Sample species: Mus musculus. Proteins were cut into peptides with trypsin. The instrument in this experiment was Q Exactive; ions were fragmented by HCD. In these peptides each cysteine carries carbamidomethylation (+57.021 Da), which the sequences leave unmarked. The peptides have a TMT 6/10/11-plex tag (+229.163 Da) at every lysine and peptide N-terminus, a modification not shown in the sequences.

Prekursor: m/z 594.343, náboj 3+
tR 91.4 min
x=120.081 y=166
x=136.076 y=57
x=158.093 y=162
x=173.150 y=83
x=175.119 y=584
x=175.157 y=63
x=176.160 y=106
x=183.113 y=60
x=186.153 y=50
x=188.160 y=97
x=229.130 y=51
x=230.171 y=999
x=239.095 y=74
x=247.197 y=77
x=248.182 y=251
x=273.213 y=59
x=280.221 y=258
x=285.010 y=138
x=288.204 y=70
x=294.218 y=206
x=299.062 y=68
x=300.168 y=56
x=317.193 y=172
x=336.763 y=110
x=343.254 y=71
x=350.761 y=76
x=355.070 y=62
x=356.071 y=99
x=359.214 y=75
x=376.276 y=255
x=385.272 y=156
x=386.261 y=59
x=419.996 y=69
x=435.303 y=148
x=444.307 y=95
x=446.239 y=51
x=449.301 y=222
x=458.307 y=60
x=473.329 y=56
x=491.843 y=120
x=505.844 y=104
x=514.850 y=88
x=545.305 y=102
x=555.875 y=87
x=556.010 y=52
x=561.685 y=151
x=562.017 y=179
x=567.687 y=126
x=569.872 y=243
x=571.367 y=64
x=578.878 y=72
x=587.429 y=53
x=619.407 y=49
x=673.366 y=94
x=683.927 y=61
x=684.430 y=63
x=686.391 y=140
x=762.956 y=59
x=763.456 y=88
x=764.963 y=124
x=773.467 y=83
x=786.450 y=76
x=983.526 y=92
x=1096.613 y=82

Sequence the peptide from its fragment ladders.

Charge 3+ and m/z 594.343 put the neutral mass of the precursor at 1780.007 Da.

Stepping through the y ions from the C-terminus, beginning from water plus a proton (19.018):
y1 175.119: +156.101 = R
y3 317.193: +142.074 = maybe A + A
y4 446.239: +129.046 = E
y5 545.305: +99.066 = V
y6 673.366: +128.061 = Q
y7 786.450: +113.084 = L/I
Final y -> MH+: 994.56 = a gap that this step does not resolve

From these steps alone: {994.56}LQVE{142.074}R. L = Leu or Ile.

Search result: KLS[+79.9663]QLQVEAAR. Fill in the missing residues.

[+229.1629]-K[+229.1629]LS[+79.9663]Q weighs 994.562, for the gap of 994.56.
AA weighs 142.074, for the gap of 142.074.
The peptide's calculated mass is 1780.001 Da.

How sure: 0.99
Fragment annotation:
230.171 → intact tag
175.119 → y1+
569.872 → b6-H3PO4++
449.301 → b4-H3PO4++
294.218 → b1++
562.017 → precursor-H3PO4+++ isotope
317.193 → y3+
158.093 → y1-NH3+
385.272 → b3-H3PO4++
561.685 → precursor-H3PO4+++
505.844 → b5-H3PO4++
545.305 → y5+
673.366 → y6+
983.526 → y9-H3PO4+
1096.613 → y10-H3PO4+
786.450 → y7+
350.761 → b2++
684.430 → b8-H3PO4++ isotope
683.927 → b8-H3PO4++
300.168 → y3-NH3+
587.429 → b1+
446.239 → y4+
229.130 → y2-NH3+
619.407 → b7-H3PO4++